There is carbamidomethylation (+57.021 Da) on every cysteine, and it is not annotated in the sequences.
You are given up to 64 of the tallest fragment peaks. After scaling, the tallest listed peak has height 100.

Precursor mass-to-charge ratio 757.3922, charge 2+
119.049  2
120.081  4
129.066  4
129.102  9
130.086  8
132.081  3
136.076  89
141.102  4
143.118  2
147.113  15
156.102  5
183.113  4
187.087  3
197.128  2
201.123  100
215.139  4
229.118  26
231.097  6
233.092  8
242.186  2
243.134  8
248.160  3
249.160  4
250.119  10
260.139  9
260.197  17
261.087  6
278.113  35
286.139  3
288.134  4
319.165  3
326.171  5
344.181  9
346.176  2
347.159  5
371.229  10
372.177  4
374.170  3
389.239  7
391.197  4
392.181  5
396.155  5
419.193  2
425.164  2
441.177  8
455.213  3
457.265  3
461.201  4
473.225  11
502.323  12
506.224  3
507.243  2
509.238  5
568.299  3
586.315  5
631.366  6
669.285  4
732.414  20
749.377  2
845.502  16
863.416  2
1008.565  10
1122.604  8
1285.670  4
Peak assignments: 129.10 [y1-H2O], 130.09 [y1-NH3], 136.08 [imm Y], 147.11 [y1], 197.13 [internal-LT-H2O], 201.12 [a2], 215.14 [internal-LT], 229.12 [b2], 231.10 [internal-TE], 242.19 [y2-H2O], 243.13 [internal-EL], 250.12 [internal-YN-CO], 260.20 [y2], 278.11 [internal-YN], 326.17 [internal-LTE-H2O], 344.18 [internal-LTE], 371.23 [y3-H2O], 372.18 [internal-ELE], 374.17 [b3-H2O], 389.24 [y3], 391.20 [internal-IYN], 392.18 [b3], 441.18 [internal-YNY], 457.27 [internal-LTEL], 473.23 [internal-TELE], 502.32 [y4], 506.22 [b4], 507.24 [internal-YLTE], 631.37 [y5], 669.29 [b5], 732.41 [y6], 845.50 [y7], 1008.57 [y8], 1122.60 [y9], 1285.67 [y10]
Possible sequences:
  DIYNYLTELEIK: almost certain, 99%
Formula: C70H108N14O23
Monoisotopic mass: 1512.7712 Da
Error: -0.9 ppm
Explained intensity: 81%
Backbone bonds with an ion: 10 of 11

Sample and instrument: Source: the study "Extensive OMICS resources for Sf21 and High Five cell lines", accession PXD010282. Organisms in this study: Spodoptera frugiperda and Trichoplusia ni. Conditions of this sample: strain: Sf21; material: cells; extract: tryptic peptides, high pH reversed-phase prefractionated; method: MaxQuant Andromeda peak list, HCD FTMS. For digestion, trypsin was used. The peak lists were processed by MaxQuant, which moves fragments of known charge to their 1+ m/z.